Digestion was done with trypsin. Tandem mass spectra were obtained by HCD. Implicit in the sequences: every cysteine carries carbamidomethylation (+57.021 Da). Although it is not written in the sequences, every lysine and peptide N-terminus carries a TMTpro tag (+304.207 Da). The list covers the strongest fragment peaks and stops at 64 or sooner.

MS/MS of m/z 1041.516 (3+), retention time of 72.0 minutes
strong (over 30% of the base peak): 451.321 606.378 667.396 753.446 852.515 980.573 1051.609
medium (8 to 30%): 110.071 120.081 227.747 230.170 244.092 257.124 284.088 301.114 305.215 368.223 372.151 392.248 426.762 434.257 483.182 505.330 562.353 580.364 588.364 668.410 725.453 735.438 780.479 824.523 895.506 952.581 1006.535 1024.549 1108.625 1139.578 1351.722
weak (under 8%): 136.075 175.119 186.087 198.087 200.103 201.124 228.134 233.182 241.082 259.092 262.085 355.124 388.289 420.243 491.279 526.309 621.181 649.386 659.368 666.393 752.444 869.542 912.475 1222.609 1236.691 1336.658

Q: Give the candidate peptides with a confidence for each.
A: SLTFVQAGQDLEENM[Oxidation]DEDISEK, 99%

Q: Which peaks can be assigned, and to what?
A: imm. F 120.081; int GQ 186.087; int QA 200.103; int IS 201.124; int VQ 228.134; int EE-H2O 241.082; int QD 244.092; int QAG 257.124; int EE 259.092; int NM[Oxidation] 262.085; int GQD 301.114; cleaved tag 305.215; int AGQD 372.151; b1 392.248; y1 451.321; b2 505.330; y2-H2O 562.353; y2 580.364; b3-H2O 588.364; b3 606.378; y3-H2O 649.386; y3 667.396; a4 725.453; b4-H2O 735.438; b4 753.446; y4 780.479; a5 824.523; b5 852.515; y5 895.506; a6 952.581; b6 980.573; y6-H2O 1006.535; y6 1024.549; b7 1051.609; b8 1108.625; y7 1139.578; y8-CH4SO 1222.609; b9 1236.691; y9-CH4SO 1336.658; b10 1351.722